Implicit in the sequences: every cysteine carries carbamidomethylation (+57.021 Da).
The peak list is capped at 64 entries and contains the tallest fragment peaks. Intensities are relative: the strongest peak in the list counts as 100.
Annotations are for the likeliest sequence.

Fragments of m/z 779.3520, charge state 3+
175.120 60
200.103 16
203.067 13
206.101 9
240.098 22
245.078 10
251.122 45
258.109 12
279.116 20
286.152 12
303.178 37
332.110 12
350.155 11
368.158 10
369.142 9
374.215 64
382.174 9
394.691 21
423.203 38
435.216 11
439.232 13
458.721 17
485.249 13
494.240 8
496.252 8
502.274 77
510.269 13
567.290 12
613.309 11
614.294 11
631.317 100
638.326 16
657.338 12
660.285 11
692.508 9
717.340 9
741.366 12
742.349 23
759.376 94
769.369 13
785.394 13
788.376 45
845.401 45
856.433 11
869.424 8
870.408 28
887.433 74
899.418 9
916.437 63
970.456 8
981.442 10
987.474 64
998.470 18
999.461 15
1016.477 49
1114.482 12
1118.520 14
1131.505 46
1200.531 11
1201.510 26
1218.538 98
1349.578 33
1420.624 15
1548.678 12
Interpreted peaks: 175.120 = y1 +R | 303.178 = y2 +Q | 374.215 = y3 +A | 502.274 = y4 +Q | 631.317 = y5 +E | 759.376 = y6 +Q | 887.433 = y7 +Q | 1016.477 = y8 +E | 1131.505 = y9 +D | 1218.538 = y10 +S | 1349.578 = y11 +M | 1420.624 = y12 +A | 1548.678 = y14 +GA | 279.116 = b2 +MF | 350.155 = b3 +A | 660.285 = b6 +E[Dehydrated]AQ | 788.376 = b7 +K | 394.691 = b7^2 | 845.401 = b8 +G | 423.203 = b8^2 | 916.437 = b9 +A | 458.721 = b9^2 | 987.474 = b10 +A | 494.240 = b10^2 | 1118.520 = b11 +M | 286.152 = y2-NH3 | 485.249 = y4-NH3 | 613.309 = y5-H2O | 614.294 = y5-NH3 | 741.366 = y6-H2O | 742.349 = y6-NH3 | 869.424 = y7-H2O | 870.408 = y7-NH3 | 435.216 = y7-H2O^2 | 998.470 = y8-H2O | 1114.482 = y9-NH3 | 1200.531 = y10-H2O | 1201.510 = y10-NH3 | 899.418 = b9-NH3 | 970.456 = b10-NH3 | 251.122 = a2 | 200.103 = int AQ | 203.067 = int SD | 240.098 = int EQ-H2O | 245.078 = int DE | 258.109 = int EQ | 332.110 = int SDE | 382.174 = int AE[Dehydrated]AQ | 439.232 = int E[Dehydrated]AQK
Proposed peptide: MFAE[Dehydrated]AQKGAAMSDEQQEQAQR (85%)
Error: +0.9 ppm
Protein: Uncharacterized protein (CHLRE_02g144850v5, A0A2K3E3V5)
Neutral mass: 2335.034 Da

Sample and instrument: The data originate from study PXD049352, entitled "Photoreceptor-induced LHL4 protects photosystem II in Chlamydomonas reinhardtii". The sample analysed here came from Chlamydomonas reinhardtii. Digestion: trypsin. Instrument | Orbitrap Exploris 480.